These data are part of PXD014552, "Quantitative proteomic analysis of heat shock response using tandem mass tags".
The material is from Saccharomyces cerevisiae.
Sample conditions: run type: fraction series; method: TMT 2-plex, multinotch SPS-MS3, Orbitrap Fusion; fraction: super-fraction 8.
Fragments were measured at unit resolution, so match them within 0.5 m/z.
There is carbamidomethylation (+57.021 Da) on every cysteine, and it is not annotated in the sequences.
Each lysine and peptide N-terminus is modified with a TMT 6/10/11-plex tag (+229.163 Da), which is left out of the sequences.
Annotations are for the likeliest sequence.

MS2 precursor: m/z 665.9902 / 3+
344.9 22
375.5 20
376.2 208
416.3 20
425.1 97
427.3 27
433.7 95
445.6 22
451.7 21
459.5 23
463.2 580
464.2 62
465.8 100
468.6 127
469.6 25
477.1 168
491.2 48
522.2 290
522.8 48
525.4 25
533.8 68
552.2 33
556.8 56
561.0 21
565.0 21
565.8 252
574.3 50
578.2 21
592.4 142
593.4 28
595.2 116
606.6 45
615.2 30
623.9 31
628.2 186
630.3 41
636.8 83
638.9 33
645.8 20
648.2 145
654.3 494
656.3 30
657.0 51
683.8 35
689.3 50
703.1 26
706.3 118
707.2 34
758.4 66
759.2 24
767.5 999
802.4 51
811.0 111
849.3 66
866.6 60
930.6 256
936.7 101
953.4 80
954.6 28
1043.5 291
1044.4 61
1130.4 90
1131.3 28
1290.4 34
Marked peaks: 376.2 [y1 +K] | 463.2 [y2 +S] | 592.4 [y3 +E] | 706.3 [y4 +N] | 433.7 [y5^2 +C] | 953.4 [y6 +S] | 477.1 [y6^2] | 533.8 [y7^2 +L] | 615.2 [y8^2 +Y] | 595.2 [b3 +AFM(ox)] | 930.6 [b6 +GDY] | 465.8 [b6^2] | 1043.5 [b7 +L] | 522.2 [b7^2] | 1130.4 [b8 +S] | 565.8 [b8^2] | 1290.4 [b9 +C] | 645.8 [b9^2] | 811.0 [b12^2 +NES] | 574.3 [y3-18] | 689.3 [y4-17] | 849.3 [y5-17] | 636.8 [b9-18^2] | 767.5 [b11^2 or b5] | 464.2 [y2+i] | 593.4 [y3+i] | 707.2 [y4+i] | 1044.4 [b7+i] | 1131.3 [b8+i]
Possible sequences: {"AFM(ox)GDYLSCNESK": "firm, 99%"}
Mods: oxidation on M3
Molecular formula: C80[13C]8H136N18[15N]2O28S2
Precursor mass error: +0.2 ppm
Precursor neutral mass: 1994.949 Da
Stretches of unproven order: A1-M3, G4-D5